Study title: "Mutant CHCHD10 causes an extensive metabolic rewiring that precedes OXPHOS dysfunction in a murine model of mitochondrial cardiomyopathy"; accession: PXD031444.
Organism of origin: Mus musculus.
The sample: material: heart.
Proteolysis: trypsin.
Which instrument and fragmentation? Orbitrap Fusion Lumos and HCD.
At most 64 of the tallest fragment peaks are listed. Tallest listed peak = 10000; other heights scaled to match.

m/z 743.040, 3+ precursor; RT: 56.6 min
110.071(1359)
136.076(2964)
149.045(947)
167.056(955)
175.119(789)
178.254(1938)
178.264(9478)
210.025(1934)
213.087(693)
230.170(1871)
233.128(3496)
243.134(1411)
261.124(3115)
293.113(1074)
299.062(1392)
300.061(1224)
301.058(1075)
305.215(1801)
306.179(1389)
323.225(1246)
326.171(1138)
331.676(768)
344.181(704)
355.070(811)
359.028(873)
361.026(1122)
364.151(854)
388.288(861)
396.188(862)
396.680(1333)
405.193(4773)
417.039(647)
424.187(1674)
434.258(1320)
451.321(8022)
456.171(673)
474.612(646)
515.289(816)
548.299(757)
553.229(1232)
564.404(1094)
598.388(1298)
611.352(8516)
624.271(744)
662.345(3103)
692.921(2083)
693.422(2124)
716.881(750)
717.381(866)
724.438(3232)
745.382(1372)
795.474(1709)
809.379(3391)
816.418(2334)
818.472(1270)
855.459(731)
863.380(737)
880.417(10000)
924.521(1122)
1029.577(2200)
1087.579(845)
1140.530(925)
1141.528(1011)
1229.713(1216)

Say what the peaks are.
451.321 y1+; 611.352 y2+; 306.179 y2++; 724.438 y3+; 795.474 y4+; 924.521 y5+; 1087.579 y6+; 434.258 b1+; 548.299 b2+; 662.345 b3+; 809.379 b4+; 880.417 b5+; 1140.530 b7+; 745.382 b4-CH4SO+; 816.418 b5-CH4SO+; 364.151 YEA internal; 424.187 PYY internal; 553.229 PYYE internal; 624.271 PYYEA internal; 136.076 immonium Y; 305.215 whole tag; 1141.528 b7+ 13C

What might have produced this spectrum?
(+304.21)-ENNM(+15.99)APYYEALC(+57.02)K(+304.21) (99%)

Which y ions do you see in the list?
y1, y2, y3, y4, y5 and y6.

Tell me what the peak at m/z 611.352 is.
Ion: y2+. m/z: 611.352. Corresponds to the last 2 residues (CK), charge 1+.